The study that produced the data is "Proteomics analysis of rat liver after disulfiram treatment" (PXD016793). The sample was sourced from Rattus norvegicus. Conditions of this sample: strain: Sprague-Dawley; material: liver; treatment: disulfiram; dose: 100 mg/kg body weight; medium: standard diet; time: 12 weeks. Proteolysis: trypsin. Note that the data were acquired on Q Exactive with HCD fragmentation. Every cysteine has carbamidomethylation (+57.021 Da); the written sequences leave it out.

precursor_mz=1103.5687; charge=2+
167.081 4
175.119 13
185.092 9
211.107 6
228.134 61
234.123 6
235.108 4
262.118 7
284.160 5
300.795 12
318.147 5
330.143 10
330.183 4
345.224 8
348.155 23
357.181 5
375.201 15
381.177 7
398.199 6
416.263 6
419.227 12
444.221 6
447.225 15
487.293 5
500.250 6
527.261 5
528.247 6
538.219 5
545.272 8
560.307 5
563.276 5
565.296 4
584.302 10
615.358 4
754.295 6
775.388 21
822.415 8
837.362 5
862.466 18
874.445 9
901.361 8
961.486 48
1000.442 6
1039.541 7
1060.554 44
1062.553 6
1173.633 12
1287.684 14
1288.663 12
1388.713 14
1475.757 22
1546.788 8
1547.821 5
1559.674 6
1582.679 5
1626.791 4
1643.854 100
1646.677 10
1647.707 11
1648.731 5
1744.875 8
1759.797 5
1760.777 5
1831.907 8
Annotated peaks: 175.119 -> y1 | 211.107 -> b2-NH3 | 228.134 -> b2 | 234.123 -> internal NF-CO | 235.108 -> internal FS | 262.118 -> internal NF | 345.224 -> y3 | 375.201 -> b3 | 416.263 -> y4 | 444.221 -> b4-H2O | 487.293 -> y5 | 545.272 -> b5-H2O | 563.276 -> b5 | 584.302 -> internal PASTNI | 615.358 -> y6 | 775.388 -> y7 | 822.415 -> y16++ | 874.445 -> y8 | 961.486 -> y9 | 1060.554 -> y10 | 1173.633 -> y11 | 1287.684 -> y12 | 1388.713 -> y13 | 1475.757 -> y14 | 1546.788 -> y15 | 1643.854 -> y16 | 1744.875 -> y17 | 1831.907 -> y18
Assignment: LNFSTPASTNIVSVCQAAGLR
Certainty: very high, 99%
Modifications: only the fixed ones; Molecular formula: C94H156N28O31S; Precursor error: +0.7 ppm; Matched intensity: 64%; Bonds covered: 18 of 20; Neutral mass: 2205.123 Da; Residues the ladder does not order: L1-N2, G19-L20